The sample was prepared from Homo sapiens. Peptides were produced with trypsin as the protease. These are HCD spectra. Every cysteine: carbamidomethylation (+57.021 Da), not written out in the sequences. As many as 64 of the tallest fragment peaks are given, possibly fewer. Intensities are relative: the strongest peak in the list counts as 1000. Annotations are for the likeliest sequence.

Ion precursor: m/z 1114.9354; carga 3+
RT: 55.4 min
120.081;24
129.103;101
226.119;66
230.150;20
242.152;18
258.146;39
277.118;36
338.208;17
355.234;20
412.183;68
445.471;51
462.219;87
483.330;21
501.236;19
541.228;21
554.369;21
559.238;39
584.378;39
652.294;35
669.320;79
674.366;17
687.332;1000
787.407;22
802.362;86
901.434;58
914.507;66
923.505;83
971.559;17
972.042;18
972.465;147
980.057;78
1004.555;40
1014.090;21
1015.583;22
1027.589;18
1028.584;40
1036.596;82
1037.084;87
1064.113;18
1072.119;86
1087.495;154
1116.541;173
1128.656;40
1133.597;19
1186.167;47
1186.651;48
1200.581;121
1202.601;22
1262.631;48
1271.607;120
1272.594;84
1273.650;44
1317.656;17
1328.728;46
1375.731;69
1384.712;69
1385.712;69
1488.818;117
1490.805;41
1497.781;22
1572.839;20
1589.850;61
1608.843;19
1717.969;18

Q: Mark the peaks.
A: [(462.219, "y4"), (687.332, "y6 +PQ"), (802.362, "y7 +D"), (901.434, "y8 +V"), (972.465, "y9 +A"), (1087.495, "y10 +D"), (1200.581, "y11 +L"), (1271.607, "y12 +A"), (1384.712, "y13 +L"), (1497.781, "y14 +L"), (1004.555, "b8"), (1133.597, "b9 +E"), (1262.631, "b10 +E"), (1375.731, "b11 +L"), (1488.818, "b12 +L"), (1589.850, "b13 +T"), (1717.969, "b14 +K"), (923.505, "b15++ +Q"), (980.057, "b16++ +L"), (1036.596, "b17++ +L"), (1072.119, "b18++ +A"), (1128.656, "b19++ +L"), (1186.167, "b20++ +D"), (1328.728, "b23++ +AVD"), (129.103, "y1-H2O"), (258.146, "y2-H2O"), (669.320, "y6-H2O"), (1608.843, "y15-NH3"), (1490.805, "y26-H2O++"), (1572.839, "b13-NH3"), (914.507, "b15-H2O++"), (1027.589, "b17-H2O++"), (226.119, "int. PQ"), (230.150, "int. TK"), (242.152, "int. QL"), (355.234, "int. QLL"), (412.183, "int. PQGE"), (483.330, "int. KQLL"), (541.228, "int. PQGEE"), (1385.712, "y13 isotope")]

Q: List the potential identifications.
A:
1) TDKNYIRLEELLTKQLLALDAVDPQGEEK	99%

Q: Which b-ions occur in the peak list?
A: b8, b9, b10, b11, b12, b13, b14, b15, b16, b17, b18, b19, b20 and b23.

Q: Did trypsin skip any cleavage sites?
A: The missed-cleavage count is 3, with no cut after K3, R7 and K14.

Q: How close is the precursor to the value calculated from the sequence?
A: The theoretical value, m/z 1114.9312, yields a relative error of +3.7 ppm.